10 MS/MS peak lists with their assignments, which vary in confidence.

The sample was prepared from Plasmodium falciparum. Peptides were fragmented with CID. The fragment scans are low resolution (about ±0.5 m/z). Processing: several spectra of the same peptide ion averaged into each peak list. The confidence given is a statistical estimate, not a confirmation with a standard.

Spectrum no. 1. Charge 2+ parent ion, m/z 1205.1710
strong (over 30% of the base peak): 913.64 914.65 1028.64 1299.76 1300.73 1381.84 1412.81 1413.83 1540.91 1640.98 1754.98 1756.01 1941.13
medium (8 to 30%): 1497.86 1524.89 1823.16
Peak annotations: 913.64 y8; 914.65 y8 13C; 1028.64 y9; 1299.76 y12; 1300.73 y12 13C; 1381.84 b14; 1412.81 y13; 1413.83 y13 13C; 1540.91 y14; 1754.98 y16; 1756.01 y16 13C
Suggested sequence: LTAAIGKDVQIVGDDLLVTNPTR
Estimated probability: 0.90
Modifications: none
Molecular formula: C105H181N29O35
Taxon: Plasmodium falciparum
Order taken from the database: L1-K7, D8-V9, V12-D14, L16-R23

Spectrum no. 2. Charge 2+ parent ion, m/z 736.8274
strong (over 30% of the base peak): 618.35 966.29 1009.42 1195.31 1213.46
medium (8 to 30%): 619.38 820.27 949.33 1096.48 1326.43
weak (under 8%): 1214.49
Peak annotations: 618.35 y5-NH3; 619.38 y5-NH3 13C; 820.27 b7-H2O; 949.33 b8-NH3; 966.29 b8; 1009.42 y8; 1096.48 b9-NH3; 1326.43 b11
Suggested sequence: DSFNDC[Carbamidomethyl]VQFVNK
Estimated probability: 0.90
Modifications: carbamidomethylation on C6
Molecular formula: C63H93N17O22S
Order taken from the database: D1-N4, D5-Q8, F9-N11

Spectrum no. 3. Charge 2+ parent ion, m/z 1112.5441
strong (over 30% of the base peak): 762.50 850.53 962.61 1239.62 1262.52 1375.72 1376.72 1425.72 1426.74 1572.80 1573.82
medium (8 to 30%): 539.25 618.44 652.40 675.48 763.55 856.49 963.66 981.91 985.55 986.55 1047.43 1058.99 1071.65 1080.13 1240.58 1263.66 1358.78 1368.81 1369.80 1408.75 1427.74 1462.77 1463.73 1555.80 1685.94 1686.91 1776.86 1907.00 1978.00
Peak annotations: 539.25 b4; 618.44 y6; 652.40 b5; 675.48 y7; 762.50 y8; 763.55 y8 13C; 856.49 b7; 962.61 y10; 963.66 y10 13C; 981.91 y18^2; 985.55 b8; 986.55 b8 13C; 1071.65 a9; 1239.62 y12; 1240.58 y12 13C; 1262.52 b10; 1263.66 b10 13C; 1358.78 b11-NH3; 1368.81 y13; 1369.80 y13 13C; 1375.72 b11; 1376.72 b11 13C; 1408.75 y14-NH3; 1425.72 y14; 1426.74 y14 13C; 1462.77 b12; 1555.80 y15-NH3; 1572.80 y15; 1573.82 y15 13C; 1685.94 y16; 1686.91 y16 13C; 1776.86 b16
Suggested sequence: VYEFIFGENYISSGGLEATK
Estimated probability: 0.99
Modifications: none
Molecular formula: C103H150N22O33
Taxon: Plasmodium falciparum
Order taken from the database: V1-Y2, E3-F4, N9-Y10, G15-L16, E17-K20

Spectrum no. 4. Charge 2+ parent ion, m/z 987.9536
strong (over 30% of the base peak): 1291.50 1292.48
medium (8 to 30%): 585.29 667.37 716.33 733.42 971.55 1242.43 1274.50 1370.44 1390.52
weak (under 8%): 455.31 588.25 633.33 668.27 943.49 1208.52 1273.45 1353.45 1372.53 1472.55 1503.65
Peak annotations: 455.31 b4-NH3; 585.29 b5; 588.25 y5-NH3; 667.37 b6-NH3; 668.27 b6-NH3 13C; 716.33 y6-NH3; 733.42 y6; 943.49 y8-NH3; 1242.43 b11; 1273.45 y11-H2O; 1274.50 y11-NH3; 1291.50 y11; 1292.48 y11 13C; 1353.45 b12-NH3; 1370.44 b12; 1372.53 y12-H2O; 1390.52 y12; 1503.65 y13
Suggested sequence: NDNQLVSEDNIQTNQDK
Estimated probability: 0.90
Modifications: none
Molecular formula: C78H127N25O35
Order taken from the database: N1-Q4, S7-I11, T13-K17

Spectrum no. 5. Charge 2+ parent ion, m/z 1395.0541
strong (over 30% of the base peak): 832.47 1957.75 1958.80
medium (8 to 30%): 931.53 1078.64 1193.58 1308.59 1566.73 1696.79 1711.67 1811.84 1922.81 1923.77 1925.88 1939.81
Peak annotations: 832.47 y6; 931.53 y7; 1078.64 y8 or y17^2; 1193.58 y9; 1308.59 y10; 1566.73 y12; 1711.67 b14; 1925.88 y15; 1939.81 b16-H2O; 1957.75 b16; 1958.80 b16 13C
Suggested sequence: INYENDDDDEEEDDFVYFNFNK
Estimated probability: 0.90
Modifications: none
Molecular formula: C122H161N27O49
Order taken from the database: I1-D7, D8-E10, Y17-K22

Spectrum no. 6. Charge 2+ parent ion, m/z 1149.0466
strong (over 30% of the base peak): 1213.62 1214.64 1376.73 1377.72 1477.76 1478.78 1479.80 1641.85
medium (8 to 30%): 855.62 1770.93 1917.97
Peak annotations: 855.62 y7; 1213.62 y10; 1214.64 y10 13C; 1376.73 y11; 1377.72 y11 13C; 1477.76 y12; 1478.78 y12 13C
Suggested sequence: LVEGEEYTYDNEFLTIFSK
Estimated probability: 0.60

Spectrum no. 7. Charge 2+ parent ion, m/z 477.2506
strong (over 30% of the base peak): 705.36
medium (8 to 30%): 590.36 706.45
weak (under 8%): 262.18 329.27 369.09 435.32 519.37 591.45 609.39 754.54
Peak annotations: 435.32 b4; 519.37 y5; 590.36 y6; 591.45 y6 13C; 705.36 y7; 706.45 y7 13C
Suggested sequence: TFDASATIK
Estimated probability: 0.90
Modifications: none
Molecular formula: C42H68N10O15
Order taken from the database: T1-F2, S5-K9

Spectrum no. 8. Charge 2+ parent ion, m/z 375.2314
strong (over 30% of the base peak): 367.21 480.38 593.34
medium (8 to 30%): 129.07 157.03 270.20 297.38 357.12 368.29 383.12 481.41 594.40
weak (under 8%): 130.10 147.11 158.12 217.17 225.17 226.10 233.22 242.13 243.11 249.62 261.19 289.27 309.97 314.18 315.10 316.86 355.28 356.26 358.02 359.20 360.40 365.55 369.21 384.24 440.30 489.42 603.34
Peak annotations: 129.07 a2 or y1-H2O; 147.11 y1; 157.03 b2; 270.20 b3; 297.38 y5^2; 355.28 a4; 367.21 y3; 368.29 y3 13C; 383.12 b4; 384.24 b4 13C; 440.30 b5; 480.38 y4; 481.41 y4 13C; 593.34 y5; 594.40 y5 13C; 603.34 b6
Suggested sequence: GVILGYK
Estimated probability: 0.99
Modifications: none
Molecular formula: C36H60N8O9
Order taken from the database: G1-V2

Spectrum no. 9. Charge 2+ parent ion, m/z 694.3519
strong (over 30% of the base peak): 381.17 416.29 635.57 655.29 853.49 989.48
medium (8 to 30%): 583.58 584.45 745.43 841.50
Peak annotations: 381.17 y3-H2O; 745.43 b6-NH3; 989.48 b8
Suggested sequence: DQYELLNISHR
Estimated probability: 0.60

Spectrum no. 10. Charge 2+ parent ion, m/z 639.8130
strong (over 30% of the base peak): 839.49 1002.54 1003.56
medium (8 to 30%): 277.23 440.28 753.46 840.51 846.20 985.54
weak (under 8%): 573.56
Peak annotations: 277.23 b2; 440.28 b3; 753.46 b6-H2O; 839.49 y7; 840.51 y7 13C; 985.54 y8-NH3; 1002.54 y8; 1003.56 y8 13C
Suggested sequence: YLYTMVFADR
Estimated probability: 0.60